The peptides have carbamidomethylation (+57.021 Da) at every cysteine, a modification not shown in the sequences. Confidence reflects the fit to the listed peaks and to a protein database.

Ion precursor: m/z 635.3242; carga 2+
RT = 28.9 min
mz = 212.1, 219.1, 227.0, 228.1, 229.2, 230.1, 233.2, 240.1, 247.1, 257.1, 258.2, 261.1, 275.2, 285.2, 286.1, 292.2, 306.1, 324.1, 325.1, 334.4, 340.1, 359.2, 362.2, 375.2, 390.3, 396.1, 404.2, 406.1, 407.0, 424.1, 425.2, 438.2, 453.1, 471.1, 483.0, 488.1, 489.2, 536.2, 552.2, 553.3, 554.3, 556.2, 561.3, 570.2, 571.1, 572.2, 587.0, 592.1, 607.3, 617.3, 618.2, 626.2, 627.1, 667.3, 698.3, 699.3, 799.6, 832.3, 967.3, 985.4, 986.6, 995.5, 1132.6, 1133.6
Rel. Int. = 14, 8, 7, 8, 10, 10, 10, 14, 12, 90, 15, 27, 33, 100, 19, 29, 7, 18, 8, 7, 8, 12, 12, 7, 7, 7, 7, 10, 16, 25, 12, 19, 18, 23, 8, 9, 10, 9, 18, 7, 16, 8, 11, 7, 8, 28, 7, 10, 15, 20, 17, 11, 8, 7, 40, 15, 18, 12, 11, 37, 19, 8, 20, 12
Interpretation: HFWTPYYKK
Confidence: very strong, 99%
Runners-up: none in contention
Mods: none
Precursor mass error: -0.3 ppm
Bond coverage: 6 of 8
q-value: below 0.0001
Observed mass: 1268.634 Da
Residues the ladder does not order: P5-Y6
Assignments: 257.1: a2+ or y2-H2O+, 275.2: y2+, 285.2: b2+, 438.2: y3+, 453.1: b3-H2O+, 471.1: b3+, 554.3: b4-H2O+, 572.2: b4+, 626.2: prec-H2O++, 698.3: y5+, 699.3: y5+ iso1, 832.3: b6+, 967.3: a7+ or y7-H2O+, 985.4: y7+, 986.6: y7+ iso1, 995.5: b7+, 1132.6: y8+, 1133.6: y8+ iso1

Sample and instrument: The origin of the sample is Bacillus subtilis subsp. subtilis NCIB 3610 = ATCC 6051 = DSM 10. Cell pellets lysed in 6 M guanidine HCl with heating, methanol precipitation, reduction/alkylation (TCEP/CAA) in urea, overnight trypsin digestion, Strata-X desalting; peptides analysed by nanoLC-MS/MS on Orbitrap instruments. Sample conditions: strain: NCIB 3610; material: pellicle biofilm cells; time: 32 h. Digestion of the proteins employed trypsin. Which fragmentation method? HCD. The fragment scans are low resolution (about ±0.5 m/z).